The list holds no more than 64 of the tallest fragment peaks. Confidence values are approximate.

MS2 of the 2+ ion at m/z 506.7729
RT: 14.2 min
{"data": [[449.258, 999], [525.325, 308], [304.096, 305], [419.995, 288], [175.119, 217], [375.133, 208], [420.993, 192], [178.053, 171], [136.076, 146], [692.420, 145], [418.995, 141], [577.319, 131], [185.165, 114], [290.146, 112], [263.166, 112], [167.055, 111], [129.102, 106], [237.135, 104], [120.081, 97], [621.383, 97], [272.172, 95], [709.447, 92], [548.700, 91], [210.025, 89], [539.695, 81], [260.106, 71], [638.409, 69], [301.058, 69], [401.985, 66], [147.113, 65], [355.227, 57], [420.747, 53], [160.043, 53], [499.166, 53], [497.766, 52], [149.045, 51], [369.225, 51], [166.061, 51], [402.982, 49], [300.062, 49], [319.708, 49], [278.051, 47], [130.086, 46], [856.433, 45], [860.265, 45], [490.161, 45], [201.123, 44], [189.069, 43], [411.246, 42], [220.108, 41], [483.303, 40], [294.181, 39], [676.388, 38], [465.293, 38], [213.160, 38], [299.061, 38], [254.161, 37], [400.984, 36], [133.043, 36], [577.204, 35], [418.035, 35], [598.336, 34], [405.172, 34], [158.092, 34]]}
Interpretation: DGMALPRPR (prob. 0.99)
Mass error: +2.8 ppm
Protein match: Major vault protein (MVP, Q14764)
Protein positions: 615-623
Observed mass: 1011.531 Da
Stretches of unproven order: P6-R7
Peak assignments: y1-NH3 158.092 | y1 175.119 | GM internal 189.069 | y2-H2O 254.161 | GMA internal 260.106 | y4++ 263.166 | y2 272.172 | b3 304.096 | y5++ 319.708 | y6++ 355.227 | b4 375.133 | y3-NH3 411.246 | y7++ 420.747 | y8++ 449.258 | prec-H2O++ 497.766 | y4 525.325 | y5-NH3 621.383 | y5 638.409 | y6-NH3 692.420 | y6 709.447

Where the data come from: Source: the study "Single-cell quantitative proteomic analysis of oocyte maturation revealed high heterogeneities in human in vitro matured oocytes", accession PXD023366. This sample is of Homo sapiens origin. The sample: material: oocyte (single cell); time: germinal vesicle stage; treatment: none (immature). enzyme=trypsin. Acquisition: HCD on Q Exactive HF.